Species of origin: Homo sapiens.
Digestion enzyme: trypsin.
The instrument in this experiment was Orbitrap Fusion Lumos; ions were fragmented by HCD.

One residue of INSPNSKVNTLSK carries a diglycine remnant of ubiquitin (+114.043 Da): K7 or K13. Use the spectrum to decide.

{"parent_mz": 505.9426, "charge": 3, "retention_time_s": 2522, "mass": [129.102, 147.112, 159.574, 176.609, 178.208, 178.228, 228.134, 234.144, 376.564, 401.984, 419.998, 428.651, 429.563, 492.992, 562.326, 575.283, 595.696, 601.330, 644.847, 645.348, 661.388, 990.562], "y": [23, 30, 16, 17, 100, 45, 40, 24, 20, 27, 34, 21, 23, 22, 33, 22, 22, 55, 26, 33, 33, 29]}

The modification resides on K7; written in full, INSPNSK(gg)VNTLSK. Ion(s) y1 at 147.112, y2 at 234.144 and y6 at 661.388: match for K7, no match for K13.

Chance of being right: 0.99
Peak assignments: 601.330 = y10²⁺, 228.134 = b2, 645.348 = y11²⁺ isotope, 661.388 = y6, 562.326 = y5, 147.112 = y1, 990.562 = y8, 644.847 = y11²⁺, 234.144 = y2, 129.102 = y1-H2O